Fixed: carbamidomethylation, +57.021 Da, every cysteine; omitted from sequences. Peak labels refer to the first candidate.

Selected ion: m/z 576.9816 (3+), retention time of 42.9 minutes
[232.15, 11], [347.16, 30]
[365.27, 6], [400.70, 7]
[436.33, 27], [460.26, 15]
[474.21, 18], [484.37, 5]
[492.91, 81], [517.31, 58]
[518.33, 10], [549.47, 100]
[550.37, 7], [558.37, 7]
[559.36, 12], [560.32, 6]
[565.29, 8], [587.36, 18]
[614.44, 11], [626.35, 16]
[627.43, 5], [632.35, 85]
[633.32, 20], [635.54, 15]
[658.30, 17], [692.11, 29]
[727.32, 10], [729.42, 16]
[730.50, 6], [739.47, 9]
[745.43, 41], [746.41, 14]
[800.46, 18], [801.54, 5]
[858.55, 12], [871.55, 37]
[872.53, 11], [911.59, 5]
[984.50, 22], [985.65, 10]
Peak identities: y2 = 232.15 | y3 = 347.16 | y4 = 460.26 | y5 = 517.31 | y6 = 632.35 | y7 = 745.43 | y8 = 858.55 | b5 = 474.21 | b6 = 587.36 | b7 = 658.30 | b8 = 729.42 | b8^2+ = 365.27 | b9 = 800.46 | b9^2+ = 400.70 | b10 = 871.55 | b10^2+ = 436.33 | b11 = 984.50 | b11^2+ = 492.91 | b12^2+ = 549.47 | b14^2+ = 635.54 | b15^2+ = 692.11 | y7-H2O = 727.32 | y9-H2O = 911.59 | b14-H2O^2+ = 626.35 | a6 = 559.36 | y5 isotope = 518.33 | y6 isotope = 633.32 | b8 isotope = 730.50 | y7 isotope = 746.41 | b9 isotope = 801.54 | b10 isotope = 872.53 | b11 isotope = 985.65
Ranking:
#1 AAM(+15.99)ALIAAAAILDGLDGR (confident, 99%)
Mods: oxidation on M3; Calculated monoisotopic mass: 1727.9240 Da; Explained intensity: 93%; Bond coverage: 12 of 17; Protein: CDP-diacylglycerol--serine O-phosphatidyltransferase (pssA, P9WPG1); Protein positions: 42-59; Precursor neutral mass: 1727.923 Da; Residues the ladder does not order: A1-L5, G17-R18

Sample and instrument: Organism of origin: Mycobacterium tuberculosis variant bovis BCG. Enzymatic digestion was performed using trypsin. For these measurements the instrument was LTQ Orbitrap Velos Pro. Low-resolution MS/MS; allow 0.5 m/z on fragment masses.